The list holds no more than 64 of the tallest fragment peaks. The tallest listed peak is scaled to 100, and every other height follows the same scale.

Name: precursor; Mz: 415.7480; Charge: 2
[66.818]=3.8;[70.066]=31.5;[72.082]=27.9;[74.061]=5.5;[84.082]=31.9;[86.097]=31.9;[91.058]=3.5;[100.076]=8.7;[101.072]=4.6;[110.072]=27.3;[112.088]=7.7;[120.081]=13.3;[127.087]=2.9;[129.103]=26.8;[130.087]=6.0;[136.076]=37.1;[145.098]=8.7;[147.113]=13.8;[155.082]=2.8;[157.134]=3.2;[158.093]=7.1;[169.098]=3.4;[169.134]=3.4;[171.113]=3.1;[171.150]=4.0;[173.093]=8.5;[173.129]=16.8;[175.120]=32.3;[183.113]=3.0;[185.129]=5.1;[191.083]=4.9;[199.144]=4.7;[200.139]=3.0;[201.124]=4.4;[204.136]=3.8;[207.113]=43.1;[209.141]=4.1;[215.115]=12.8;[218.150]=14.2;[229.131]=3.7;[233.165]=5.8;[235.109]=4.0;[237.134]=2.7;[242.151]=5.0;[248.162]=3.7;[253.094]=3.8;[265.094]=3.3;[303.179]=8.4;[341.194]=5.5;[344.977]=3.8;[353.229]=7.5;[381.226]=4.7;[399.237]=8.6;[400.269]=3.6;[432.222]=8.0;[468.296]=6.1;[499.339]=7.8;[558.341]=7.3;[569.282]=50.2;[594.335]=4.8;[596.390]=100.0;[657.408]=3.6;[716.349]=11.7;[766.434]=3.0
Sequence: AYPVRPK (0.80)
Precursor neutral mass: 829.481 Da
Fragment ions:
imm P	70.07
imm V	72.08
imm K-NH3	84.08
imm R-NH3	112.09
y1-H2O	129.10
y1-NH3	130.09
imm Y	136.08
y1	147.11
a2	207.11
b2	235.11
internal PVR	353.23
y3	400.27
y4	499.34
y5	596.39

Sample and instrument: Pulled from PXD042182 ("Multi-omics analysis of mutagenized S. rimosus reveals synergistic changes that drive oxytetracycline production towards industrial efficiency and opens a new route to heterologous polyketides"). Sample source (organism): Streptomyces rimosus subsp. rimosus. Sample details: material: cells. Digestion: trypsin. Tandem mass spectra were obtained on Q Exactive HF. The software merged each recognised isotope cluster into one peak at charge 1.